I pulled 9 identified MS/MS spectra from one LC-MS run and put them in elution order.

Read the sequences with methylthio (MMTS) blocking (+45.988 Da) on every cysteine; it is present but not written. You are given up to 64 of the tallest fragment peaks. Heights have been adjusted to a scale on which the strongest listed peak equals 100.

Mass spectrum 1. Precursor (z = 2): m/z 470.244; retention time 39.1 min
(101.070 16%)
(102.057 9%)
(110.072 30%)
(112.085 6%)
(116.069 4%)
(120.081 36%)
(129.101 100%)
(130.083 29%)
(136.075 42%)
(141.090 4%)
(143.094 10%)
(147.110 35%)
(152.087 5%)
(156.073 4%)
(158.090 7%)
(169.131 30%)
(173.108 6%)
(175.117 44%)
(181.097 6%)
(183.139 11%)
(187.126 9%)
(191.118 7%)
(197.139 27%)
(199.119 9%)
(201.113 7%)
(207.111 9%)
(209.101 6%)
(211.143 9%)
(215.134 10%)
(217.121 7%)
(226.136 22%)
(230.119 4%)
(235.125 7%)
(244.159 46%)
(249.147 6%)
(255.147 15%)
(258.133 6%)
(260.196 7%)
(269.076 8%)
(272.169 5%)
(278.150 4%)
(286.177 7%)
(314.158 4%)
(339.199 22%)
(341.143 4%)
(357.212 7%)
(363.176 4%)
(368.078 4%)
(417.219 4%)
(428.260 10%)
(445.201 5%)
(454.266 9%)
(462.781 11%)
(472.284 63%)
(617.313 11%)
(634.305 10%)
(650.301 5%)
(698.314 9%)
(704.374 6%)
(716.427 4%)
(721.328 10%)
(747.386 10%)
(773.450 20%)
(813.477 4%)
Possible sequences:
1. KLCM[Oxidation]AALK [90%]
Assigned peaks:
(101.070 16%) ?
(102.057 9%) ?
(110.072 30%) ?
(112.085 6%) ?
(116.069 4%) ?
(120.081 36%) ?
(129.101 100%) y1-H2O
(130.083 29%) ?
(136.075 42%) ?
(141.090 4%) ?
(143.094 10%) ?
(147.110 35%) y1
(152.087 5%) ?
(156.073 4%) ?
(158.090 7%) ?
(169.131 30%) ?
(173.108 6%) ?
(175.117 44%) ?
(181.097 6%) ?
(183.139 11%) ?
(187.126 9%) ?
(191.118 7%) ?
(197.139 27%) ?
(199.119 9%) ?
(201.113 7%) ?
(207.111 9%) ?
(209.101 6%) ?
(211.143 9%) ?
(215.134 10%) ?
(217.121 7%) ?
(226.136 22%) ?
(230.119 4%) ?
(235.125 7%) ?
(244.159 46%) ?
(249.147 6%) ?
(255.147 15%) ?
(258.133 6%) ?
(260.196 7%) y2
(269.076 8%) ?
(272.169 5%) ?
(278.150 4%) ?
(286.177 7%) ?
(314.158 4%) ?
(339.199 22%) ?
(341.143 4%) y6-NH3 2+
(357.212 7%) ?
(363.176 4%) ?
(368.078 4%) ?
(417.219 4%) ?
(428.260 10%) ?
(445.201 5%) ?
(454.266 9%) ?
(462.781 11%) ?
(472.284 63%) ?
(617.313 11%) ?
(634.305 10%) y6-CH4SO
(650.301 5%) ?
(698.314 9%) y6
(704.374 6%) ?
(716.427 4%) ?
(721.328 10%) ?
(747.386 10%) y7-CH4SO
(773.450 20%) ?
(813.477 4%) ?

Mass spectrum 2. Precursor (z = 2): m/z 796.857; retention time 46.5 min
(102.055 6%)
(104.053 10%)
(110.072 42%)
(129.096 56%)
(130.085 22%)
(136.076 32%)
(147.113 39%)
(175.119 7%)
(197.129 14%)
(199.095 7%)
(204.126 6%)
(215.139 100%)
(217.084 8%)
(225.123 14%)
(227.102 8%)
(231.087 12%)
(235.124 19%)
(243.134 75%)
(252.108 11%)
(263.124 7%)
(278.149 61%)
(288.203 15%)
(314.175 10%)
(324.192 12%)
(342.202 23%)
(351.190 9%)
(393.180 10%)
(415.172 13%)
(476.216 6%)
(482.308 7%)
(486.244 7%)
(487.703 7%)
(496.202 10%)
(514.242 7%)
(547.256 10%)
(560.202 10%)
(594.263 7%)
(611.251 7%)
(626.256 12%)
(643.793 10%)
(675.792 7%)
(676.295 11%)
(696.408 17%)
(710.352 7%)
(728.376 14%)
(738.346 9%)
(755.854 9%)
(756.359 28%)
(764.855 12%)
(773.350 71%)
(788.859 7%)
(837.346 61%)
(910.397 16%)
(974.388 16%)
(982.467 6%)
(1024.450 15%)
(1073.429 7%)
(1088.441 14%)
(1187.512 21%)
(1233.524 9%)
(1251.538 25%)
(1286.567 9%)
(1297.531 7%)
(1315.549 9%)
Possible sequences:
1. EIVYNHPEAM[Oxidation]DMK [99%]
Assigned peaks:
(102.055 6%) a1
(104.053 10%) Imm-M
(110.072 42%) Imm-H
(129.096 56%) ?
(130.085 22%) y1-NH3
(136.076 32%) Imm-Y
(147.113 39%) y1
(175.119 7%) ?
(197.129 14%) ?
(199.095 7%) ?
(204.126 6%) ?
(215.139 100%) a2
(217.084 8%) ?
(225.123 14%) b2-H2O
(227.102 8%) int. PE
(231.087 12%) ?
(235.124 19%) ?
(243.134 75%) b2
(252.108 11%) int. NH
(263.124 7%) ?
(278.149 61%) y2
(288.203 15%) ?
(314.175 10%) ?
(324.192 12%) b3-H2O
(342.202 23%) b3
(351.190 9%) ?
(393.180 10%) y3
(415.172 13%) int. YNH
(476.216 6%) y4-CH4SO
(482.308 7%) ?
(486.244 7%) ?
(487.703 7%) y8 2+
(496.202 10%) ?
(514.242 7%) int. VYNH
(547.256 10%) y5-CH4SO
(560.202 10%) int. PEAM[Oxidation]D
(594.263 7%) y10-CH4SO 2+
(611.251 7%) y5
(626.256 12%) y10 2+
(643.793 10%) y11-CH4SO 2+
(675.792 7%) y11 2+
(676.295 11%) y6-CH4SO
(696.408 17%) ?
(710.352 7%) ?
(728.376 14%) ?
(738.346 9%) b6-H2O
(755.854 9%) ?
(756.359 28%) b6
(764.855 12%) prec-CH4SO 2+
(773.350 71%) y7-CH4SO
(788.859 7%) ?
(837.346 61%) y7
(910.397 16%) ?
(974.388 16%) y8
(982.467 6%) b8
(1024.450 15%) y9-CH4SO
(1073.429 7%) ?
(1088.441 14%) y9
(1187.512 21%) y10-CH4SO
(1233.524 9%) y10-H2O
(1251.538 25%) ?
(1286.567 9%) ?
(1297.531 7%) b11-H2O
(1315.549 9%) b11

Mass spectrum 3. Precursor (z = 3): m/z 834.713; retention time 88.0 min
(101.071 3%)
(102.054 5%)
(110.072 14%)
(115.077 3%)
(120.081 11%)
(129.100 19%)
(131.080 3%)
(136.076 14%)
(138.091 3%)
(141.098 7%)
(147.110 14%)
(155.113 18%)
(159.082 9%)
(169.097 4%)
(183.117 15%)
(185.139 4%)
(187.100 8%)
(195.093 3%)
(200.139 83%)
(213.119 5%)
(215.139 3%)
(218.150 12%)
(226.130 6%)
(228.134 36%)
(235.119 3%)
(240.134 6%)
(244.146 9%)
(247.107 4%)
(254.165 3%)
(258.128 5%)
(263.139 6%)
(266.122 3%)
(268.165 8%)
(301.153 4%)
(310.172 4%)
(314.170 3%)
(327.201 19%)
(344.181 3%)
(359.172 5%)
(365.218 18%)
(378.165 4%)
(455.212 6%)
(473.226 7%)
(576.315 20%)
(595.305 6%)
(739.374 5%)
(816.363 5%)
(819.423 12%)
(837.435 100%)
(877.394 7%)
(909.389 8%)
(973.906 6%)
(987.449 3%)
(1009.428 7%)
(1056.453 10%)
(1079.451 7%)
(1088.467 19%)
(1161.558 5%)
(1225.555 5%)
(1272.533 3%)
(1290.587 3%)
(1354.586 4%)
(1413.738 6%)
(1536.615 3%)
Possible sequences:
1. NLVSAAEGENYEHTTM[Oxidation]YPNFAK [99%]
Assigned peaks:
(101.071 3%) ?
(102.054 5%) Imm-E
(110.072 14%) Imm-H
(115.077 3%) ?
(120.081 11%) Imm-F
(129.100 19%) y1-H2O
(131.080 3%) ?
(136.076 14%) Imm-Y
(138.091 3%) ?
(141.098 7%) ?
(147.110 14%) y1
(155.113 18%) ?
(159.082 9%) ?
(169.097 4%) ?
(183.117 15%) ?
(185.139 4%) ?
(187.100 8%) ?
(195.093 3%) ?
(200.139 83%) a2
(213.119 5%) ?
(215.139 3%) ?
(218.150 12%) y2
(226.130 6%) ?
(228.134 36%) b2
(235.119 3%) ?
(240.134 6%) y4 2+
(244.146 9%) ?
(247.107 4%) ?
(254.165 3%) ?
(258.128 5%) ?
(263.139 6%) ?
(266.122 3%) ?
(268.165 8%) ?
(301.153 4%) ?
(310.172 4%) b3-NH3
(314.170 3%) ?
(327.201 19%) b3
(344.181 3%) ?
(359.172 5%) int. PNF
(365.218 18%) y3
(378.165 4%) ?
(455.212 6%) ?
(473.226 7%) ?
(576.315 20%) y5
(595.305 6%) ?
(739.374 5%) y6
(816.363 5%) y13 2+
(819.423 12%) ?
(837.435 100%) ?
(877.394 7%) y15-CH4SO 2+
(909.389 8%) y15 2+
(973.906 6%) y16 2+
(987.449 3%) y8
(1009.428 7%) y17 2+
(1056.453 10%) ?
(1079.451 7%) y19-H2O 2+
(1088.467 19%) y19 2+
(1161.558 5%) y10-CH4SO
(1225.555 5%) y10
(1272.533 3%) ?
(1290.587 3%) ?
(1354.586 4%) y11
(1413.738 6%) ?
(1536.615 3%) ?

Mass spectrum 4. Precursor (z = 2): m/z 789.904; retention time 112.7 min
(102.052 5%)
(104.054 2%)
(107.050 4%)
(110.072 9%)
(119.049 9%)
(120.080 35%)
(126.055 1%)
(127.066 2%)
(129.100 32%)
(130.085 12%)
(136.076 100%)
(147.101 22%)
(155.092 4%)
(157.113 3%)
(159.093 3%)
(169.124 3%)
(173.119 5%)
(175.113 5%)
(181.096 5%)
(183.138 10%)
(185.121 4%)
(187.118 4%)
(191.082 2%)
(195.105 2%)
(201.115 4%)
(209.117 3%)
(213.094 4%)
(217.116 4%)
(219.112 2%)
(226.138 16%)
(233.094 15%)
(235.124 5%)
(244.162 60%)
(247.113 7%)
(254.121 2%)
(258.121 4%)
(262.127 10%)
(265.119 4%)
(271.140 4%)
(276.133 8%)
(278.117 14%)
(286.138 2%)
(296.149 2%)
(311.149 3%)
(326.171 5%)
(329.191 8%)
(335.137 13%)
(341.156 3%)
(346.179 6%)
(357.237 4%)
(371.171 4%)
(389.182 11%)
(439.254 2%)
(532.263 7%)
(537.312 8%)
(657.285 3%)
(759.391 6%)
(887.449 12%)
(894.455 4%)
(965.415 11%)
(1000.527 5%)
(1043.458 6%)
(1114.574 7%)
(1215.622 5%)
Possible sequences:
1. LSYTNIQNIWGNR [99%]
Assigned peaks:
(102.052 5%) ?
(104.054 2%) ?
(107.050 4%) ?
(110.072 9%) ?
(119.049 9%) ?
(120.080 35%) ?
(126.055 1%) ?
(127.066 2%) ?
(129.100 32%) ?
(130.085 12%) ?
(136.076 100%) Imm-Y
(147.101 22%) ?
(155.092 4%) ?
(157.113 3%) ?
(159.093 3%) Imm-W
(169.124 3%) ?
(173.119 5%) ?
(175.113 5%) ?
(181.096 5%) ?
(183.138 10%) ?
(185.121 4%) ?
(187.118 4%) ?
(191.082 2%) ?
(195.105 2%) ?
(201.115 4%) ?
(209.117 3%) ?
(213.094 4%) ?
(217.116 4%) ?
(219.112 2%) ?
(226.138 16%) ?
(233.094 15%) ?
(235.124 5%) ?
(244.162 60%) ?
(247.113 7%) ?
(254.121 2%) ?
(258.121 4%) ?
(262.127 10%) ?
(265.119 4%) ?
(271.140 4%) ?
(276.133 8%) ?
(278.117 14%) ?
(286.138 2%) ?
(296.149 2%) ?
(311.149 3%) ?
(326.171 5%) ?
(329.191 8%) ?
(335.137 13%) ?
(341.156 3%) ?
(346.179 6%) y3
(357.237 4%) ?
(371.171 4%) ?
(389.182 11%) ?
(439.254 2%) ?
(532.263 7%) y4
(537.312 8%) ?
(657.285 3%) ?
(759.391 6%) y6
(887.449 12%) y7
(894.455 4%) ?
(965.415 11%) ?
(1000.527 5%) y8
(1043.458 6%) ?
(1114.574 7%) y9
(1215.622 5%) y10

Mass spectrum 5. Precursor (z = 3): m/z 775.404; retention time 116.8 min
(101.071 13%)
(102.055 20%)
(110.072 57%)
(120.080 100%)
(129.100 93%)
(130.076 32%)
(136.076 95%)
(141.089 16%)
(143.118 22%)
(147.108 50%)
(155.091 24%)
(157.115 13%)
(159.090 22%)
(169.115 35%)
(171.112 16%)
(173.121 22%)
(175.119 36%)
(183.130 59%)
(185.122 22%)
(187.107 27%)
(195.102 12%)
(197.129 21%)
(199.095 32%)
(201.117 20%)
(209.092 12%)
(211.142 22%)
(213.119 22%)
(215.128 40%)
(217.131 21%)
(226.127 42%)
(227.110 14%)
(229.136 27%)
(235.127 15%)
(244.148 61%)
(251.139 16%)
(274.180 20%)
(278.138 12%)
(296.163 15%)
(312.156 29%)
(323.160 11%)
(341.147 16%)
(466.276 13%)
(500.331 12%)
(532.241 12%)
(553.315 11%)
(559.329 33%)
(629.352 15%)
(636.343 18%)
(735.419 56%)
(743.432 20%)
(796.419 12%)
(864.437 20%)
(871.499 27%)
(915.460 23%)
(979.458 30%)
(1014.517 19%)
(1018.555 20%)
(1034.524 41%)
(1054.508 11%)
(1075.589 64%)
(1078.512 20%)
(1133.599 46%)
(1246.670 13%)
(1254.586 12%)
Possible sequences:
1. GITNLHVPSDVIVDASM[Oxidation]PAMLK [85%]
Assigned peaks:
(101.071 13%) ?
(102.055 20%) ?
(110.072 57%) Imm-H
(120.080 100%) ?
(129.100 93%) ?
(130.076 32%) ?
(136.076 95%) ?
(141.089 16%) ?
(143.118 22%) a2
(147.108 50%) ?
(155.091 24%) ?
(157.115 13%) ?
(159.090 22%) ?
(169.115 35%) ?
(171.112 16%) b2
(173.121 22%) ?
(175.119 36%) ?
(183.130 59%) ?
(185.122 22%) ?
(187.107 27%) ?
(195.102 12%) ?
(197.129 21%) ?
(199.095 32%) ?
(201.117 20%) ?
(209.092 12%) ?
(211.142 22%) ?
(213.119 22%) ?
(215.128 40%) ?
(217.131 21%) ?
(226.127 42%) ?
(227.110 14%) ?
(229.136 27%) ?
(235.127 15%) ?
(244.148 61%) ?
(251.139 16%) ?
(274.180 20%) ?
(278.138 12%) ?
(296.163 15%) ?
(312.156 29%) ?
(323.160 11%) ?
(341.147 16%) ?
(466.276 13%) ?
(500.331 12%) ?
(532.241 12%) ?
(553.315 11%) ?
(559.329 33%) y5
(629.352 15%) ?
(636.343 18%) b6
(735.419 56%) b7
(743.432 20%) ?
(796.419 12%) ?
(864.437 20%) y8
(871.499 27%) ?
(915.460 23%) y9-CH4SO
(979.458 30%) y9
(1014.517 19%) ?
(1018.555 20%) ?
(1034.524 41%) b10
(1054.508 11%) ?
(1075.589 64%) ?
(1078.512 20%) y10
(1133.599 46%) b11
(1246.670 13%) b12
(1254.586 12%) ?

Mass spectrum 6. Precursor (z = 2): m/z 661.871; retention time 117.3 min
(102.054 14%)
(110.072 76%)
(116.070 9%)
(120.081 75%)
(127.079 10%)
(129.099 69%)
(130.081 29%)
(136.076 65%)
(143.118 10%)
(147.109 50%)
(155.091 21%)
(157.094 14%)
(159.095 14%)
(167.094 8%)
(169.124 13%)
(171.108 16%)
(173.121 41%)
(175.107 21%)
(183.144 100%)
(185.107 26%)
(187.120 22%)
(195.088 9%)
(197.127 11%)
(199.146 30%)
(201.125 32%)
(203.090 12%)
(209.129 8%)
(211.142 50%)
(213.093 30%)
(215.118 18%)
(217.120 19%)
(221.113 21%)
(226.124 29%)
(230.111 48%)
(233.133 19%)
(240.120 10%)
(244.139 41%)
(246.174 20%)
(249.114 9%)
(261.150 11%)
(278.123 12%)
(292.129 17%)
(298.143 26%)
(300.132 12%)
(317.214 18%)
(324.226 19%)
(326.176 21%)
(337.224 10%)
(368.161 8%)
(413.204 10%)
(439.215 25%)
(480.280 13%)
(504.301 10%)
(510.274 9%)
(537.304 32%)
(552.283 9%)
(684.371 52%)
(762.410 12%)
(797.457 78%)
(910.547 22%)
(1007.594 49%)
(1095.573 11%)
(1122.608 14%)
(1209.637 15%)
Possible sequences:
1. ISDPILFGYAVK [99%]
Assigned peaks:
(102.054 14%) ?
(110.072 76%) ?
(116.070 9%) ?
(120.081 75%) Imm-F
(127.079 10%) ?
(129.099 69%) ?
(130.081 29%) ?
(136.076 65%) Imm-Y
(143.118 10%) ?
(147.109 50%) ?
(155.091 21%) ?
(157.094 14%) ?
(159.095 14%) ?
(167.094 8%) ?
(169.124 13%) ?
(171.108 16%) ?
(173.121 41%) ?
(175.107 21%) ?
(183.144 100%) ?
(185.107 26%) ?
(187.120 22%) ?
(195.088 9%) ?
(197.127 11%) ?
(199.146 30%) ?
(201.125 32%) b2
(203.090 12%) ?
(209.129 8%) ?
(211.142 50%) ?
(213.093 30%) ?
(215.118 18%) ?
(217.120 19%) ?
(221.113 21%) ?
(226.124 29%) ?
(230.111 48%) ?
(233.133 19%) ?
(240.120 10%) ?
(244.139 41%) ?
(246.174 20%) ?
(249.114 9%) ?
(261.150 11%) ?
(278.123 12%) ?
(292.129 17%) int. GYA
(298.143 26%) b3-H2O
(300.132 12%) ?
(317.214 18%) y3
(324.226 19%) int. PIL
(326.176 21%) ?
(337.224 10%) ?
(368.161 8%) int. FGY
(413.204 10%) b4
(439.215 25%) ?
(480.280 13%) y4
(504.301 10%) y9 2+
(510.274 9%) ?
(537.304 32%) y5
(552.283 9%) ?
(684.371 52%) y6
(762.410 12%) ?
(797.457 78%) y7
(910.547 22%) y8
(1007.594 49%) y9
(1095.573 11%) ?
(1122.608 14%) y10
(1209.637 15%) y11

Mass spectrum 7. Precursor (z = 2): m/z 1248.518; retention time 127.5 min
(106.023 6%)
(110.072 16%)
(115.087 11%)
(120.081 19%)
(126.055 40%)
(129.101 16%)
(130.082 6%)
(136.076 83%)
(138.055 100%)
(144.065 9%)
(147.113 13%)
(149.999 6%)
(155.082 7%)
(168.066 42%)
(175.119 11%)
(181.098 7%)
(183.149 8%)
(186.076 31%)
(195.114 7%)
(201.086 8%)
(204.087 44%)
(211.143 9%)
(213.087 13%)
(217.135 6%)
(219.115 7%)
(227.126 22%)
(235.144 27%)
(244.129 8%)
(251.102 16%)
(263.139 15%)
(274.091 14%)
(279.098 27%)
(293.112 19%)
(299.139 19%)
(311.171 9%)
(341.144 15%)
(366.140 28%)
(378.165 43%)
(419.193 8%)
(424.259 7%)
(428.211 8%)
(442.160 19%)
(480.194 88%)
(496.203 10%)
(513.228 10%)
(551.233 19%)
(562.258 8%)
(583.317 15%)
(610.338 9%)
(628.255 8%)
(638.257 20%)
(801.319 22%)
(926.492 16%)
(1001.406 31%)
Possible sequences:
1. VYDYYETDEFAVAEYSAPCSK [90%]
Assigned peaks:
(106.023 6%) ?
(110.072 16%) ?
(115.087 11%) ?
(120.081 19%) Imm-F
(126.055 40%) ?
(129.101 16%) y1-H2O
(130.082 6%) ?
(136.076 83%) Imm-Y
(138.055 100%) ?
(144.065 9%) ?
(147.113 13%) y1
(149.999 6%) ?
(155.082 7%) ?
(168.066 42%) ?
(175.119 11%) ?
(181.098 7%) ?
(183.149 8%) ?
(186.076 31%) ?
(195.114 7%) ?
(201.086 8%) ?
(204.087 44%) ?
(211.143 9%) ?
(213.087 13%) ?
(217.135 6%) ?
(219.115 7%) ?
(227.126 22%) ?
(235.144 27%) a2
(244.129 8%) ?
(251.102 16%) ?
(263.139 15%) b2
(274.091 14%) ?
(279.098 27%) ?
(293.112 19%) ?
(299.139 19%) ?
(311.171 9%) ?
(341.144 15%) ?
(366.140 28%) ?
(378.165 43%) b3
(419.193 8%) int. YSAP
(424.259 7%) ?
(428.211 8%) ?
(442.160 19%) int. YDY
(480.194 88%) y4
(496.203 10%) ?
(513.228 10%) ?
(551.233 19%) y5
(562.258 8%) ?
(583.317 15%) ?
(610.338 9%) ?
(628.255 8%) ?
(638.257 20%) y6
(801.319 22%) y7
(926.492 16%) ?
(1001.406 31%) y9

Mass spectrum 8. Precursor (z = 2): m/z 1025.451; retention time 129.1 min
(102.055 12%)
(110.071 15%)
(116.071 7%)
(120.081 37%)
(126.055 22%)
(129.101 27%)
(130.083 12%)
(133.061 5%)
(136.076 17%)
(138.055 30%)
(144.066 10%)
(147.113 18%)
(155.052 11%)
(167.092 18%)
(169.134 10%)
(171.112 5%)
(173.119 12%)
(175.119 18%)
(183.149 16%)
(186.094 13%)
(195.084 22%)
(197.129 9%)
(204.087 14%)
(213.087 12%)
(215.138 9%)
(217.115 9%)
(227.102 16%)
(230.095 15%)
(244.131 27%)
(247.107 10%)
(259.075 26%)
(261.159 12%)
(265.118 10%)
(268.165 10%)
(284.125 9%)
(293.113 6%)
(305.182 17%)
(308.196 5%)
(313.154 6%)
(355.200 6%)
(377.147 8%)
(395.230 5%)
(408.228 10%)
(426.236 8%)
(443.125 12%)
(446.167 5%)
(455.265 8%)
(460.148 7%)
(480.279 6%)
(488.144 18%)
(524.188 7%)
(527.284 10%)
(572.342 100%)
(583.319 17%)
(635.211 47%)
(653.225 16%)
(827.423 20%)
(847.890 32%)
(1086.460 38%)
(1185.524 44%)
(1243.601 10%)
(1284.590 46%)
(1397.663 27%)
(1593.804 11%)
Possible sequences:
1. EM[Oxidation]DNFIVVSDCYPGISAK [90%]
Assigned peaks:
(102.055 12%) a1
(110.071 15%) ?
(116.071 7%) ?
(120.081 37%) Imm-F
(126.055 22%) ?
(129.101 27%) y1-H2O
(130.083 12%) ?
(133.061 5%) ?
(136.076 17%) Imm-Y
(138.055 30%) ?
(144.066 10%) ?
(147.113 18%) y1
(155.052 11%) ?
(167.092 18%) ?
(169.134 10%) ?
(171.112 5%) int. GI
(173.119 12%) ?
(175.119 18%) ?
(183.149 16%) ?
(186.094 13%) ?
(195.084 22%) ?
(197.129 9%) ?
(204.087 14%) ?
(213.087 12%) b2-CH4SO
(215.138 9%) ?
(217.115 9%) ?
(227.102 16%) ?
(230.095 15%) ?
(244.131 27%) ?
(247.107 10%) ?
(259.075 26%) b2-H2O
(261.159 12%) int. FI
(265.118 10%) ?
(268.165 10%) int. PGI
(284.125 9%) ?
(293.113 6%) ?
(305.182 17%) y3
(308.196 5%) ?
(313.154 6%) ?
(355.200 6%) int. PGIS
(377.147 8%) int. DNF
(395.230 5%) ?
(408.228 10%) ?
(426.236 8%) int. PGISA
(443.125 12%) ?
(446.167 5%) ?
(455.265 8%) ?
(460.148 7%) ?
(480.279 6%) ?
(488.144 18%) b4-H2O
(524.188 7%) ?
(527.284 10%) ?
(572.342 100%) y6
(583.319 17%) ?
(635.211 47%) b5-H2O
(653.225 16%) b5
(827.423 20%) ?
(847.890 32%) ?
(1086.460 38%) y10
(1185.524 44%) y11
(1243.601 10%) ?
(1284.590 46%) y12
(1397.663 27%) y13
(1593.804 11%) ?

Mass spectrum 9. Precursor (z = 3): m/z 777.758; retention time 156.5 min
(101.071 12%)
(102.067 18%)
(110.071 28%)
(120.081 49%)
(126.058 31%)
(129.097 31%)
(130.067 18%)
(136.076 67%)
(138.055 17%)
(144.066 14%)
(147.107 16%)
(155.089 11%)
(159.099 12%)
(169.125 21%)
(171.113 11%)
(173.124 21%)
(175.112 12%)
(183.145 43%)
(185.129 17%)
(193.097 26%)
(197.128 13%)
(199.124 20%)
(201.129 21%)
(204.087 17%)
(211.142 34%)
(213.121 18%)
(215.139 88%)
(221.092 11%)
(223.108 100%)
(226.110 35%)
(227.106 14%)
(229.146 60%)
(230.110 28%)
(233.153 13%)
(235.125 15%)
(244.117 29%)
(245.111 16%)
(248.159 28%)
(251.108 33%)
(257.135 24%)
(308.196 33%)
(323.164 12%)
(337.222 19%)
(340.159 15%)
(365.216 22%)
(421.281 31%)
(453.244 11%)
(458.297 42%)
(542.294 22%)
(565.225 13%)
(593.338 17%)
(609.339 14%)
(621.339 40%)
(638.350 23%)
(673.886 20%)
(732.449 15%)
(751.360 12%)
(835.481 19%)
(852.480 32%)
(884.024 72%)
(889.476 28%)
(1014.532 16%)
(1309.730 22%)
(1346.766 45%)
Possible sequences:
1. SYENAPPLIPHAIEDLLPITK [90%]
Assigned peaks:
(101.071 12%) ?
(102.067 18%) ?
(110.071 28%) Imm-H
(120.081 49%) ?
(126.058 31%) ?
(129.097 31%) ?
(130.067 18%) ?
(136.076 67%) Imm-Y
(138.055 17%) ?
(144.066 14%) ?
(147.107 16%) ?
(155.089 11%) ?
(159.099 12%) ?
(169.125 21%) ?
(171.113 11%) ?
(173.124 21%) ?
(175.112 12%) ?
(183.145 43%) ?
(185.129 17%) ?
(193.097 26%) ?
(197.128 13%) ?
(199.124 20%) ?
(201.129 21%) ?
(204.087 17%) ?
(211.142 34%) ?
(213.121 18%) ?
(215.139 88%) ?
(221.092 11%) ?
(223.108 100%) a2
(226.110 35%) ?
(227.106 14%) ?
(229.146 60%) ?
(230.110 28%) ?
(233.153 13%) ?
(235.125 15%) ?
(244.117 29%) ?
(245.111 16%) ?
(248.159 28%) y2
(251.108 33%) ?
(257.135 24%) ?
(308.196 33%) int. PPL
(323.164 12%) ?
(337.222 19%) ?
(340.159 15%) ?
(365.216 22%) ?
(421.281 31%) int. PPLI
(453.244 11%) ?
(458.297 42%) y4
(542.294 22%) ?
(565.225 13%) b5
(593.338 17%) ?
(609.339 14%) ?
(621.339 40%) ?
(638.350 23%) ?
(673.886 20%) y12 2+
(732.449 15%) ?
(751.360 12%) ?
(835.481 19%) ?
(852.480 32%) ?
(884.024 72%) y16 2+
(889.476 28%) ?
(1014.532 16%) ?
(1309.730 22%) ?
(1346.766 45%) y12

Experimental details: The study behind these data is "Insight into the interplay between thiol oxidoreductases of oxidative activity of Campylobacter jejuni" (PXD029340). This sample is of Campylobacter jejuni subsp. jejuni 81116 origin. The sample: strain: 81116; genome: CP000814; material: cells; extract: periplasmic proteins (osmotic shock, TCA precipitation); medium: BHI with 5% fetal bovine serum; time: 16-18 h; setting: microaerobic, 37 °C. Proteolytic enzyme: trypsin. Run on Q Exactive.